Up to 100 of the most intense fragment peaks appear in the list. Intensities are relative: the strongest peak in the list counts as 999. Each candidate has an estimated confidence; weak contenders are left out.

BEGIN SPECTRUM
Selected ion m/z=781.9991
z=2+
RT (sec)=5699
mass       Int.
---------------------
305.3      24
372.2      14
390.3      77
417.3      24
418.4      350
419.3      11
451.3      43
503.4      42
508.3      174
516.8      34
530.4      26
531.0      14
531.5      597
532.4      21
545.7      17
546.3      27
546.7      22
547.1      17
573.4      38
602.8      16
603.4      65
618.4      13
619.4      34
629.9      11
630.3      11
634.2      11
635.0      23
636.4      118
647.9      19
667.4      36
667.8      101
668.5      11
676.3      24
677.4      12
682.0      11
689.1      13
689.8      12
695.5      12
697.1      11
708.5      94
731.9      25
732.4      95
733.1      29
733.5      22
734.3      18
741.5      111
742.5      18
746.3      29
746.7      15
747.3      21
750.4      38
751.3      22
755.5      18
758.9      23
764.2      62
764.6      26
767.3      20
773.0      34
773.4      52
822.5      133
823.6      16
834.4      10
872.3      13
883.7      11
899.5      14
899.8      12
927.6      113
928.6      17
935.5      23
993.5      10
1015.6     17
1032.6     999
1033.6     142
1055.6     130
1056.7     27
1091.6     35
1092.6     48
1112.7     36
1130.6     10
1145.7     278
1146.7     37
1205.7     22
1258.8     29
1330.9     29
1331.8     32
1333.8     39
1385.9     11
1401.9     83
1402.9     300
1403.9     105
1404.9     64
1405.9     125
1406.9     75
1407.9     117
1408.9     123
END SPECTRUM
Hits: {"(+304.21)-ILPLWQGK(+304.21)": "fair", "(+304.21)-LLPLWQGK(+304.21)": "speculative"}
Mass alone cannot separate the I and L versions.
Marked peaks, taking the likeliest candidate: 390.3 -> a1 | 418.4 -> b1 | 419.3 -> b1 M+1 | 451.3 -> y1 | 503.4 -> a2 | 508.3 -> y2 | 516.8 -> y6^2 | 531.5 -> b2 | 532.4 -> b2 M+1 | 573.4 -> y7^2 | 619.4 -> y3-NH3 | 636.4 -> y3 | 741.5 -> b4 | 742.5 -> b4 M+1 | 773.0 -> precursor-H2O^2 | 822.5 -> y4 | 823.6 -> y4 M+1 | 927.6 -> b5 | 928.6 -> b5 M+1 | 935.5 -> y5 | 1032.6 -> y6 | 1033.6 -> y6 M+1 | 1055.6 -> b6 | 1056.7 -> b6 M+1 | 1112.7 -> b7 | 1145.7 -> y7 | 1146.7 -> y7 M+1

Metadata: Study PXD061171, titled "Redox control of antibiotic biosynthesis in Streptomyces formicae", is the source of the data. Organism(s): Streptomyces formicae. Sample conditions: material: whole-cell biomass; medium: SFM agar; time: 5 days growth. Enzyme: trypsin. The spectra come from Orbitrap Eclipse, and fragmentation was by CID. Fragment m/z values are accurate only to about 0.5.